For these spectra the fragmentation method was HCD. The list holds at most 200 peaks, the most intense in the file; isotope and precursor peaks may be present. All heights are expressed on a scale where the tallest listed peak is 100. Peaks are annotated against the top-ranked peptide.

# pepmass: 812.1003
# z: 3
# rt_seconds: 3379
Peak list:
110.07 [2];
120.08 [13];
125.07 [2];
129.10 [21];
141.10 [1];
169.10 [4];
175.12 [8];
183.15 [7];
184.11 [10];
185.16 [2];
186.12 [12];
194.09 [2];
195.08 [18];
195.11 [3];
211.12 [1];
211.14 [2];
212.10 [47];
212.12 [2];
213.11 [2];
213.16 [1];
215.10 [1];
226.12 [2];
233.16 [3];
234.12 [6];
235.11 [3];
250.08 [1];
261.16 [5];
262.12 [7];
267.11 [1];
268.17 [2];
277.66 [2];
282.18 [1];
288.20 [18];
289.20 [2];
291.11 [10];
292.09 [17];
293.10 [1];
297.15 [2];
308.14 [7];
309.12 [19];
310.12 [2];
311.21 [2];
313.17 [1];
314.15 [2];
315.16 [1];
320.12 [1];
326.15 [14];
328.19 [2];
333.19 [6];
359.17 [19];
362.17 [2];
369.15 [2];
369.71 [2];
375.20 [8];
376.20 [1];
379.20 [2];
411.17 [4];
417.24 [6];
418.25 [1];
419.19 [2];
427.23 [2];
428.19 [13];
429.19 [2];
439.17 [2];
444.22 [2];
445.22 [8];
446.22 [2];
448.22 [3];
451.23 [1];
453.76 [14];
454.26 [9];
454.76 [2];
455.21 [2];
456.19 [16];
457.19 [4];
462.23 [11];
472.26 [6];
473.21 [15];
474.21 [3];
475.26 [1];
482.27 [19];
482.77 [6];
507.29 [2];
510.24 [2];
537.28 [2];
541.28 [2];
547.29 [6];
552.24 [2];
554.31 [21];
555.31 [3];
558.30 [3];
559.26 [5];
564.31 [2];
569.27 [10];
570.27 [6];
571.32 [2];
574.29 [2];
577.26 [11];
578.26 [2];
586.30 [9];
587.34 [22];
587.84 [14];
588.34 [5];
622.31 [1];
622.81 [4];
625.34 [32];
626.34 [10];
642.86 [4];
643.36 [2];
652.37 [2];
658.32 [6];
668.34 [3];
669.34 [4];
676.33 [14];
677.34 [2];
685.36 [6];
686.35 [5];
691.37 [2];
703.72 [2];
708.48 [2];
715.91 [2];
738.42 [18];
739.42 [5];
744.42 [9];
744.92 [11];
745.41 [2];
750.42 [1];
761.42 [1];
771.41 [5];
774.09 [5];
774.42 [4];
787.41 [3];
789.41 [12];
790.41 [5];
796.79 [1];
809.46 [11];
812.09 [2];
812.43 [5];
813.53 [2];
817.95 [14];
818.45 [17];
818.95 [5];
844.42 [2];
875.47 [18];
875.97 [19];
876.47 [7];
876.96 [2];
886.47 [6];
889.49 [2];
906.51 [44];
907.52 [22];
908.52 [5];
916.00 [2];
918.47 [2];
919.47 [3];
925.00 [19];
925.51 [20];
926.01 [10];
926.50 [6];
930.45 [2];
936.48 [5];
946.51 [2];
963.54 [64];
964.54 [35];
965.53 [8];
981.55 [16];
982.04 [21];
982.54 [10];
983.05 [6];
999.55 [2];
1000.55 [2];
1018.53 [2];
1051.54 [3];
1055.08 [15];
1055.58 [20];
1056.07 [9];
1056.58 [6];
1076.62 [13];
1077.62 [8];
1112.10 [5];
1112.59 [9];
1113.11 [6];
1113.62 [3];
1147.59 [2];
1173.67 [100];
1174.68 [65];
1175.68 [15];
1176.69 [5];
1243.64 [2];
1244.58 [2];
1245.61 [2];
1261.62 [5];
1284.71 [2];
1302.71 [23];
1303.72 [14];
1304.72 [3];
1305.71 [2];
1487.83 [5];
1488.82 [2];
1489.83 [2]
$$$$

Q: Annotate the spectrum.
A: Imm-H at 110.07, Imm-F at 120.08, internal-PA-CO at 141.10, internal-PA at 169.10, y1 at 175.12, internal-PL-CO at 183.15, a2 at 184.11, internal-LV-CO at 185.16, internal-GK at 186.12, b2-H2O at 194.09, b2-NH3 at 195.08, internal-PL at 211.14, b2 at 212.10, b2 13C at 213.11, internal-LV at 213.16, internal-VD at 215.10, internal-GPA at 226.12, internal-FL-CO at 233.16, internal-NF-CO at 234.12, internal-FL at 261.16, internal-NF at 262.12, internal-HE at 267.11, internal-PLG at 268.17, y4^2 at 277.66, y2 at 288.20, y2 13C at 289.20, internal-GKE-H2O at 297.15, b3-H2O at 308.14, b3-NH3 at 309.12, b3-NH3 13C at 310.12, y5^2 at 313.17, internal-GKE at 315.16, internal-DFG at 320.12, b3 at 326.15, internal-LVD at 328.19, internal-FGK at 333.19, internal-PNF at 359.17, internal-VDF at 362.17, y6^2 at 369.71, internal-NFL at 375.20, internal-NFL 13C at 376.20, y3 at 417.24, y3 13C at 418.25, internal-VDFG at 419.19, a4 at 445.22, a4 13C at 446.22, internal-DFGK at 448.22, internal-LAHE at 451.23, y8^2 at 453.76, y8^2 13C at 454.26, y8^2 13C2 at 454.76, b4-H2O at 455.21, b4-NH3 at 456.19, b4-NH3 13C at 457.19, internal-FGKE at 462.23, internal-PNFL at 472.26, b4 at 473.21, b4 13C at 474.21, y9^2 at 482.27, y9^2 13C at 482.77, y4-NH3 at 537.28, y4 at 554.31, y4 13C at 555.31, a5 at 558.30, b5-NH3 at 569.27, b5-NH3 13C at 570.27, internal-PNFLV at 571.32, b5 at 586.30, y11^2 at 587.34, y11^2 13C at 587.84, y11^2 13C2 at 588.34, b11-H2O^2 at 622.31, y5 at 625.34, y5 13C at 626.34, y12-H2O^2 at 642.86, y12-H2O^2 13C at 643.36, b6-NH3 at 668.34, b6 at 685.36, internal-PNFLVD at 686.35, y19^3 at 703.72, y13^2 at 715.91, y6 at 738.42, y6 13C at 739.42, y14^2 at 744.42, y14^2 13C at 744.92, y21^3 at 774.09, y21^3 13C at 774.42, y7 at 809.46, y15^2 at 817.95, y15^2 13C at 818.45, y15^2 13C2 at 818.95, y16^2 at 875.47, y16^2 13C at 875.97, y16^2 13C2 at 876.47, y8-NH3 at 889.49, y8 at 906.51, y8 13C at 907.52, y8 13C2 at 908.52, y17-H2O^2 at 916.00, y17^2 at 925.00, y17^2 13C at 925.51, y17^2 13C2 at 926.01, y9-NH3 at 946.51, y9 at 963.54, y9 13C at 964.54, y18^2 at 981.55, y18^2 13C at 982.04, y18^2 13C2 at 982.54, y18^2 13C3 at 983.05, y19^2 at 1055.08, y19^2 13C at 1055.58, y19^2 13C2 at 1056.07, y19^2 13C3 at 1056.58, y10 at 1076.62, y10 13C at 1077.62, y20^2 at 1112.10, y11 at 1173.67, y11 13C at 1174.68, y11 13C2 at 1175.68, y11 13C3 at 1176.69, b11-NH3 at 1244.58, b11 at 1261.62, y12-H2O at 1284.71, y12 at 1302.71, y12 13C at 1303.72, y12 13C2 at 1304.72, y12 13C3 at 1305.71, y14 at 1487.83, y14 13C at 1488.82, y14 13C2 at 1489.83

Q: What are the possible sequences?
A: NPNFLVDFGKEPLGPALAHELR
P(correct): 99%
Close rivals: none